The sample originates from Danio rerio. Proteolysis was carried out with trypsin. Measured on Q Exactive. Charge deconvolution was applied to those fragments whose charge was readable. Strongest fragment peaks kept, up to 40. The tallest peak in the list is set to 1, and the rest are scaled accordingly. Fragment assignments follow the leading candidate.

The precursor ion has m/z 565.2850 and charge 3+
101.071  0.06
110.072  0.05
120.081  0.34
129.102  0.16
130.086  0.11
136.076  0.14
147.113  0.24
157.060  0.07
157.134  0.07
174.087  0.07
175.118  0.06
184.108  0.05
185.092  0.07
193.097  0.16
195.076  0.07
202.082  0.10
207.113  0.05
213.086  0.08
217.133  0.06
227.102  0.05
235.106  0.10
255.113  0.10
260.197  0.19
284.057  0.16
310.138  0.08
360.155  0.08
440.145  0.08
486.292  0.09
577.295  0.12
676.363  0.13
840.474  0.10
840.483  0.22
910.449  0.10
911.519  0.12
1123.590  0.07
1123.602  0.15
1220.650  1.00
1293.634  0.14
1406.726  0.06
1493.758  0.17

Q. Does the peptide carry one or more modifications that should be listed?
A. Nope.

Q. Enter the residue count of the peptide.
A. Its length is 15 residues.

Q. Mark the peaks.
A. 147.113 (y1 +K); 260.197 (y2 +I); 486.292 (y4 +PE); 840.483 (y7 +PEK); 911.519 (y8 +A); 1123.602 (y10 +PD); 1220.650 (y11 +P); 129.102 (y1-H2O); 130.086 (y1-NH3); 195.076 (b2-NH3); 184.108 (a2); 185.092 (int DP-CO); 213.086 (int DP); 227.102 (int PE); 310.138 (int DPP); 360.155 (int PFD); 120.081 (F immonium)

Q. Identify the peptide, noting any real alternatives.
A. NPFDPPDAPEKPEIK (0.99)

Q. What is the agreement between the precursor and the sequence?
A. m/z calculated: 565.2859. Resulting error: -1.6 ppm.

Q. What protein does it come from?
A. Titin isoform X1 (ttn.2, A0AC58GHF7), residues 13591 to 13605.

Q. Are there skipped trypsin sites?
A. None present.